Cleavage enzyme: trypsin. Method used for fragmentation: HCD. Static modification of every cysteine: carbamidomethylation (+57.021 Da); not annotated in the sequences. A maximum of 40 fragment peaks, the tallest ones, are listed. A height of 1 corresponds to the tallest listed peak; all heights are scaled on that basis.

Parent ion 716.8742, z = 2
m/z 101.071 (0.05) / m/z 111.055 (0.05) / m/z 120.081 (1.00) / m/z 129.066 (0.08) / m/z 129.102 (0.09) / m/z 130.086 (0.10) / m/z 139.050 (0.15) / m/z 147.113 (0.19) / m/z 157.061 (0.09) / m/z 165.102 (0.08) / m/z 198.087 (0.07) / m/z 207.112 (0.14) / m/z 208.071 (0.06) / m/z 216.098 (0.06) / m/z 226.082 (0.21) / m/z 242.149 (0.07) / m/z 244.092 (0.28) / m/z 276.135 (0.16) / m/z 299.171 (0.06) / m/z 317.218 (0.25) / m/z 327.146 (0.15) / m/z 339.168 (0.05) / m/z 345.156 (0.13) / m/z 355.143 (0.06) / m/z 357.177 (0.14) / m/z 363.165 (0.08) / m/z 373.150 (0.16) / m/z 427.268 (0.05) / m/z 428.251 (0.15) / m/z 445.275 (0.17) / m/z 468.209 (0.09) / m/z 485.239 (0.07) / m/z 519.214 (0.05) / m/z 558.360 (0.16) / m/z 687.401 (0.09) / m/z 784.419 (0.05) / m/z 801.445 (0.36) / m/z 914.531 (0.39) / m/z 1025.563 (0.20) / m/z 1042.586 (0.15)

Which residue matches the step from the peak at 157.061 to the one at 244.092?
For a gap of 87.031, the match is serine (S), with residue mass 87.032.

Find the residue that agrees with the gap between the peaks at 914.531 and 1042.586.
The residue matching the gap of 128.055 is glutamine (Q), residue mass 128.059.

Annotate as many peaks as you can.
m/z 101.071: imm. Q
m/z 120.081: imm. F
m/z 129.066: a2
m/z 129.102: y1-H2O
m/z 130.086: y1-NH3
m/z 139.050: b2-H2O
m/z 147.113: y1
m/z 157.061: b2
m/z 216.098: a3
m/z 226.082: b3-H2O
m/z 242.149: int. QL
m/z 244.092: b3
m/z 276.135: int. FQ
m/z 299.171: int. LQG
m/z 317.218: y3
m/z 339.168: int. LNE-H2O
m/z 345.156: int. SFQ-H2O
m/z 357.177: int. LNE
m/z 363.165: int. SFQ
m/z 373.150: b4-H2O
m/z 427.268: y4-H2O
m/z 428.251: y4-NH3
m/z 445.275: y4
m/z 519.214: b5
m/z 558.360: y5
m/z 687.401: y6
m/z 784.419: y7-NH3
m/z 801.445: y7
m/z 914.531: y8
m/z 1025.563: y9-NH3
m/z 1042.586: y9

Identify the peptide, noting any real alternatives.
[Acetyl]-GGSFQLNELQGLK
Probability: 99%

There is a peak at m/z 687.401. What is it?
The peak at m/z 687.401 comes from y6, that is, the last 6 residues (ELQGLK), charge 1+.